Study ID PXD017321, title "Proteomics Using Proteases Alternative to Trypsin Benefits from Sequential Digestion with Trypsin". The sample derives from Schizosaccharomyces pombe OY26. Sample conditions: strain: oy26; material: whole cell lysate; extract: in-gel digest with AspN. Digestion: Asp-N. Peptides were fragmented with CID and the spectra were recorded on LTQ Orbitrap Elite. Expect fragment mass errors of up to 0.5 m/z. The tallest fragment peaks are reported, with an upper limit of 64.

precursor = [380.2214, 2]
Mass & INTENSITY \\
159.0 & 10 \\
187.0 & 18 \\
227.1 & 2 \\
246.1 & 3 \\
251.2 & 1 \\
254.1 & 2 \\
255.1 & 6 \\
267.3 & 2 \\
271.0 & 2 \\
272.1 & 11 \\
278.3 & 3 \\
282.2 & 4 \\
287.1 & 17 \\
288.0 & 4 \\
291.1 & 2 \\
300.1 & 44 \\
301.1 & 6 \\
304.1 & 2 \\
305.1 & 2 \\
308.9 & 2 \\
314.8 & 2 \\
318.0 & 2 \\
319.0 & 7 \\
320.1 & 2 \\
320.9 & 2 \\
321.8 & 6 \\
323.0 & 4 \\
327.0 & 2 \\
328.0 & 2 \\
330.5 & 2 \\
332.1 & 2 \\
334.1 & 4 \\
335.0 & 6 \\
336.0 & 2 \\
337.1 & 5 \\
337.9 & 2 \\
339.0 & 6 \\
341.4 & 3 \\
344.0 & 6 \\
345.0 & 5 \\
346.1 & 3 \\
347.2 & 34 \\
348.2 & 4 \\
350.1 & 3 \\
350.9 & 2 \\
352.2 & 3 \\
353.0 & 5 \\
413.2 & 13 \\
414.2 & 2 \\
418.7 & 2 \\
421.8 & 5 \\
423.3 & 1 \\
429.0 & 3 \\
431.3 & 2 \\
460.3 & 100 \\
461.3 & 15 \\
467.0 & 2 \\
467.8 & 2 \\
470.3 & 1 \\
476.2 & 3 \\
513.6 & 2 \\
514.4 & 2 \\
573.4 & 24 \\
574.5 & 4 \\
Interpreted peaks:
246.1  y2 +AR
347.2  y3 +T
460.3  y4 +I
573.4  y5 +I
287.1  y5++
187.0  b2 +DA
300.1  b3 +I
413.2  b4 +I
282.2  b3-H2O
159.0  a2
272.1  a3
414.2  b4 M+1
461.3  y4 M+1
574.5  y5 M+1
Top candidate: DAIITAR
Probability correct: 98%
Modifications: none; Molecular formula: C32H58N10O11; Theoretical neutral mass: 758.4287 Da; Precursor mass error: -0.5 ppm; Share of listed intensity explained: 66%; Backbone bonds with an ion: 4 of 6; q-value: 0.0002; Neutral mass: 758.428 Da; Order taken from the database: D1-A2, A6-R7